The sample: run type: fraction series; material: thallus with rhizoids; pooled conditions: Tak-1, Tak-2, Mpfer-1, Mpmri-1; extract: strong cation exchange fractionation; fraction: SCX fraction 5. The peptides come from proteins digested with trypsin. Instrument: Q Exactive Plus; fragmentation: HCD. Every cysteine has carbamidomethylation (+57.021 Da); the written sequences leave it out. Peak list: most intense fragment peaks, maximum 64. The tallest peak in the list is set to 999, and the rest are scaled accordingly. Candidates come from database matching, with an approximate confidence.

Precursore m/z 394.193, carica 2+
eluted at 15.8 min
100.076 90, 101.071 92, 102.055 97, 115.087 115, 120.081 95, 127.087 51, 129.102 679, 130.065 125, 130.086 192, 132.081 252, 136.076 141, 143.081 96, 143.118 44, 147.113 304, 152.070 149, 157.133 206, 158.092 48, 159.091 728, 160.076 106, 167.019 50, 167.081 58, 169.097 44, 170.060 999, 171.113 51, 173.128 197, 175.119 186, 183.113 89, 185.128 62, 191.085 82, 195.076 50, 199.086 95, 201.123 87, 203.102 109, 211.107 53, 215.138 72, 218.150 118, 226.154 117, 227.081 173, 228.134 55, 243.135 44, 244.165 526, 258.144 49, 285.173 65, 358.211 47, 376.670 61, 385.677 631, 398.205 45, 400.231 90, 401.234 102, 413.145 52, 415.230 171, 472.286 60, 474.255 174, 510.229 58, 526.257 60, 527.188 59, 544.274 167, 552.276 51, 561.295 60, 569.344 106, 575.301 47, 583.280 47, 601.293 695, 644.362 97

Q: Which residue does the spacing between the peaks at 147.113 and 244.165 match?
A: It works out to 97.052, which fits proline (P) (residue mass 97.053).

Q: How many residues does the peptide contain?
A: 7 residues.

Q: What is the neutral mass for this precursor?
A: 786.371 Da, calculated as (m/z − 1.00728) × 2.

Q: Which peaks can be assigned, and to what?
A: 147.113 (y1), 244.165 (y2), 358.211 (y3), 415.230 (y4), 544.274 (y5), 601.293 (y6), 129.102 (y1-H2O), 130.086 (y1-NH3), 226.154 (y2-H2O), 398.205 (y4-NH3), 526.257 (y5-H2O), 583.280 (y6-H2O), 527.188 (b5-NH3), 385.677 (parent-NH3++), 102.055 (imm E), 159.091 (imm W)

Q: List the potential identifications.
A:
  WGEGNPK (very likely, 90%)

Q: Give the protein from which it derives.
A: glucan 1,3-beta-glucosidase (MARPO_0023s0008, A0A2R6XC23), residues 259 to 265.

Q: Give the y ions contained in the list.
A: y1, y2, y3, y4, y5 and y6.